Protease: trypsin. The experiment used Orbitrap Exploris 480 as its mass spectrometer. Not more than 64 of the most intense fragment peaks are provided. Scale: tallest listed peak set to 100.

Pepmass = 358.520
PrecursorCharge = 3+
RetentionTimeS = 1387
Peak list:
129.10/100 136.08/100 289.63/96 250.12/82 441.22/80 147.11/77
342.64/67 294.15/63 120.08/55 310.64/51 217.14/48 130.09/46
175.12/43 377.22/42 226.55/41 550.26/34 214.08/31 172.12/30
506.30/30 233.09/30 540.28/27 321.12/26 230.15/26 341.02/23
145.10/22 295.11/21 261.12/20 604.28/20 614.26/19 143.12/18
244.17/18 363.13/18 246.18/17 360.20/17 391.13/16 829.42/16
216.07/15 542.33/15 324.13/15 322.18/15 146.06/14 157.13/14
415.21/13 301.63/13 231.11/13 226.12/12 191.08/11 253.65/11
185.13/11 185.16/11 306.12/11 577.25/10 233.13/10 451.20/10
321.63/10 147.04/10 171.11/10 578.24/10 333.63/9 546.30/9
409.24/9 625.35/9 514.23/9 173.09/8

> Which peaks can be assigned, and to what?
147.11,y(1) +K
246.18,y(2) +V
409.24,y(3) +Y
506.30,y(4) +P
253.65,y(4)²⁺
322.18,y(5)²⁺ +H
829.42,y(7) +GE
415.21,y(7)²⁺
129.10,y(1)-H2O
130.09,y(1)-NH3
217.14,a(2)
306.12,internal-GEH-H2O
324.13,internal-GEH
136.08,immonium Y

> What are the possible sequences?
* MIGEHPYVK: 0.99

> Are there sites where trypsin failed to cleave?
Missed cleavages: none.